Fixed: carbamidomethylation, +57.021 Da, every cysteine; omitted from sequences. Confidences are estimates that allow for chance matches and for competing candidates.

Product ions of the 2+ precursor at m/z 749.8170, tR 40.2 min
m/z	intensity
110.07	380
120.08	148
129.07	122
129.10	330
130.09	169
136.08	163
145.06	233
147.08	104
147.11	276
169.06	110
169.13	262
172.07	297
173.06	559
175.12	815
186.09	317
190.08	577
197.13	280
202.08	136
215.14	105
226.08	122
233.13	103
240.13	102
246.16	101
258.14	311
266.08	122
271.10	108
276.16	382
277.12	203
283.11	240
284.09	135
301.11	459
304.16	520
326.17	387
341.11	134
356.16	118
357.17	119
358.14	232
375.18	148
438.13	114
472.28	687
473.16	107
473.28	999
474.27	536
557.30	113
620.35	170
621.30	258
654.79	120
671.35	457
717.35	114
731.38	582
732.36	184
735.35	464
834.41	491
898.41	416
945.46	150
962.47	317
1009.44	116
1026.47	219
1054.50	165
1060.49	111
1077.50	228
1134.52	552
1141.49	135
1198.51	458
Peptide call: DGQGDQYNM(ox)GIER
Assignment confidence: 0.99
Mods: oxidation on M9; Molecular formula: C59H91N19O25S; Bond coverage: 10 of 12; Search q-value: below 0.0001; Precursor neutral mass: 1497.619 Da; Order not fixed by the main ion series: D1-G2, G10-I11
Labelled peaks: 136.08 -> imm(Y); 145.06 -> a2; 173.06 -> b2; 175.12 -> y1; 283.11 -> b3-H2O; 284.09 -> b3-NH3; 301.11 -> b3; 304.16 -> y2; 341.11 -> b4-NH3; 358.14 -> b4; 473.16 -> b5; 474.27 -> y4; 557.30 -> y5-CH4SO; 621.30 -> y5; 654.79 -> y11-H2O 2+; 671.35 -> y6-CH4SO; 735.35 -> y6; 834.41 -> y7-CH4SO; 898.41 -> y7; 962.47 -> y8-CH4SO; 1009.44 -> y8-NH3; 1026.47 -> y8; 1077.50 -> y9-CH4SO; 1134.52 -> y10-CH4SO; 1141.49 -> y9; 1198.51 -> y10

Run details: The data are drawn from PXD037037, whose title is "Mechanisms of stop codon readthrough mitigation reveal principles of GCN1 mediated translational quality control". Species in the dataset: Caenorhabditis elegans and Homo sapiens. Proteins were subjected to digestion with trypsin. Fragmentation by HCD; spectra measured on Q Exactive HF.